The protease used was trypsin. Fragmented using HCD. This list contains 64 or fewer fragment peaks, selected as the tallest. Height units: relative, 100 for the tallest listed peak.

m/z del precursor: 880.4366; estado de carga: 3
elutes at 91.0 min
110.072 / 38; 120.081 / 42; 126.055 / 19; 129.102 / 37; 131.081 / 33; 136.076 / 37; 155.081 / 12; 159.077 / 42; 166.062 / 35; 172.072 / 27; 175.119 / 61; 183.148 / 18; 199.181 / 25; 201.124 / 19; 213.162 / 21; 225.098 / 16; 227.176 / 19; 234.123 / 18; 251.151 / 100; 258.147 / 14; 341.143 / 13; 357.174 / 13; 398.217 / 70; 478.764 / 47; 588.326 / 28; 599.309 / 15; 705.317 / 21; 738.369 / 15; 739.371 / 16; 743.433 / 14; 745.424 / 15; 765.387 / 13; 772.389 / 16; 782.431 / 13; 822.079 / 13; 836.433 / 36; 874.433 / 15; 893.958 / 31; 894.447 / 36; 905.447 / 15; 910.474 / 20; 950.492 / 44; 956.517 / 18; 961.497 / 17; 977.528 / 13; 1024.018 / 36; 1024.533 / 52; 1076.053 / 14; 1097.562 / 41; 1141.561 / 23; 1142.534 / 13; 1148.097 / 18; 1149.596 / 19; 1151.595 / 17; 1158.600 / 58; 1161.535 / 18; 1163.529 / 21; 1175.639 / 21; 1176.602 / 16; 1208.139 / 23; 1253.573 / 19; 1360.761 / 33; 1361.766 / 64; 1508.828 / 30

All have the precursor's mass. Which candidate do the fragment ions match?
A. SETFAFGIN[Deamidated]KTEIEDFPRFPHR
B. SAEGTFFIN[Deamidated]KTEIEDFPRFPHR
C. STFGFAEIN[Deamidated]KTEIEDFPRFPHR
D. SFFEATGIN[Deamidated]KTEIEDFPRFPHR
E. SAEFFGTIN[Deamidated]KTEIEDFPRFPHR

Answer: B
b and y ions that find a matching peak: 7 for A, 12 for B, 7 for C, 7 for D and 9 for E.

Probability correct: 99%
Explained peaks:
* 175.119 = y1
* 956.517 = y7
* 478.764 = y7^2
* 772.389 = y12^2
* 836.433 = y13^2
* 893.958 = y14^2
* 950.492 = y15^2
* 1024.018 = y16^2
* 1097.562 = y17^2
* 1148.097 = y18^2
* 1176.602 = y19^2
* 159.077 = b2
* 131.081 = a2
* 874.433 = p-H2O^3
* 110.072 = Imm-H
* 120.081 = Imm-F